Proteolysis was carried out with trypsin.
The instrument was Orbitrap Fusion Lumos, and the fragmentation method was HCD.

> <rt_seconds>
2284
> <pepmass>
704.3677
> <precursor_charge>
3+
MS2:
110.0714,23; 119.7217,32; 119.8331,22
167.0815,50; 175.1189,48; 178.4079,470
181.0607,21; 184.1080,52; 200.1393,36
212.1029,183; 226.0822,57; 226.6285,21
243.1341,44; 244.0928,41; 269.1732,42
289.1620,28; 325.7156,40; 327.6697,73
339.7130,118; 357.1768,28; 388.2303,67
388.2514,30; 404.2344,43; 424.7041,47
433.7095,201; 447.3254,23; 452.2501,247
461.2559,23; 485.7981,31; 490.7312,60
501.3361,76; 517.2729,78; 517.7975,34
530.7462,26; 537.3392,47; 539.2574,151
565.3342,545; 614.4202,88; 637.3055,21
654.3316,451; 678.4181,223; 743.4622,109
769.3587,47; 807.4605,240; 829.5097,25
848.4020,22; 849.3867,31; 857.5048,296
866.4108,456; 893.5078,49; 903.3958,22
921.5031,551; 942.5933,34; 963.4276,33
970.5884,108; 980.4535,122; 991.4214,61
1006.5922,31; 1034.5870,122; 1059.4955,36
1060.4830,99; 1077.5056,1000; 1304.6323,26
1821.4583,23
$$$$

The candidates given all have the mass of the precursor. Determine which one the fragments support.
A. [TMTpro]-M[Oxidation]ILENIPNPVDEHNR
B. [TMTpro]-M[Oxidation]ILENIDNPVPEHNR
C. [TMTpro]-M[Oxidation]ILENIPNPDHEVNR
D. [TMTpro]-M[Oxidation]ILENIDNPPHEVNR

Answer: C

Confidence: almost certain
Fragment annotation: 175.1189 is y1; 289.1620 is y2; 388.2303 is y3; 517.2729 is y4; 654.3316 is y5; 327.6697 is y5 2+; 769.3587 is y6; 866.4108 is y7; 433.7095 is y7 2+; 980.4535 is y8; 490.7312 is y8 2+; 1077.5056 is y9; 539.2574 is y9 2+; 1304.6323 is y11; 452.2501 is b1; 565.3342 is b2; 678.4181 is b3; 807.4605 is b4; 921.5031 is b5; 1034.5870 is b6; 637.3055 is y5-NH3; 848.4020 is y7-H2O; 849.3867 is y7-NH3; 424.7041 is y7-H2O 2+; 963.4276 is y8-NH3; 1059.4955 is y9-H2O; 1060.4830 is y9-NH3; 530.7462 is y9-NH3 2+; 501.3361 is b2-CH4SO; 614.4202 is b3-CH4SO; 743.4622 is b4-CH4SO; 857.5048 is b5-CH4SO; 970.5884 is b6-CH4SO; 537.3392 is a2; 893.5078 is a5; 1006.5922 is a6; 184.1080 is int. PN-CO; 212.1029 is int. PN; 226.0822 is int. EN-H2O; 243.1341 is int. LE; 244.0928 is int. EN; 357.1768 is int. LEN; 110.0714 is imm H